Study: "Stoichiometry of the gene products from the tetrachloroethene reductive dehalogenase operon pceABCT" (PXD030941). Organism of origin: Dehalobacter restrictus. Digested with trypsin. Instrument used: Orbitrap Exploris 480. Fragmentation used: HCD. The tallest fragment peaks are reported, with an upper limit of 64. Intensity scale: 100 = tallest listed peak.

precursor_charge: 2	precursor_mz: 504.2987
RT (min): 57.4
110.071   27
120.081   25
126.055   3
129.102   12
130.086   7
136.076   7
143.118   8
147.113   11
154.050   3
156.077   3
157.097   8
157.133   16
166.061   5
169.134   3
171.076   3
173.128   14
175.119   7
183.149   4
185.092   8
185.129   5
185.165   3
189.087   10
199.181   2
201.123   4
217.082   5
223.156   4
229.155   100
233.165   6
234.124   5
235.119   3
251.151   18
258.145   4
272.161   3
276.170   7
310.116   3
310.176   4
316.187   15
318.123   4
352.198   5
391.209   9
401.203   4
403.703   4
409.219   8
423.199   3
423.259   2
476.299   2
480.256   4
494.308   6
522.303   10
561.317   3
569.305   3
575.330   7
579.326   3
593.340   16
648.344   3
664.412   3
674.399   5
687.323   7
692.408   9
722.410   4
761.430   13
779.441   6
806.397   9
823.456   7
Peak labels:
110.071  H immonium
157.097  int SP-CO
157.133  int IA-CO
185.092  int SP
185.129  int IA
223.156  a2
229.155  y2
251.151  b2
258.145  int AVS
272.161  int TGI
316.187  y3
352.198  b3
391.209  b4-H2O
409.219  b4
494.308  a5
522.303  b5
575.330  b6-H2O
593.340  b6
664.412  a7
674.399  b7-H2O
692.408  b7
761.430  b8-H2O
779.441  b8
Candidates, best first: {"IHTGIAVSPI": 0.99}
PTMs: none
Precursor error: +1.7 ppm
Share of listed intensity explained: 57%
Bonds covered: 7 of 9
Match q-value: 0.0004
Protein match: 2-isopropylmalate synthase (leuA, A0A857DJ76)
Location: 95-104
Organism: Dehalobacter restrictus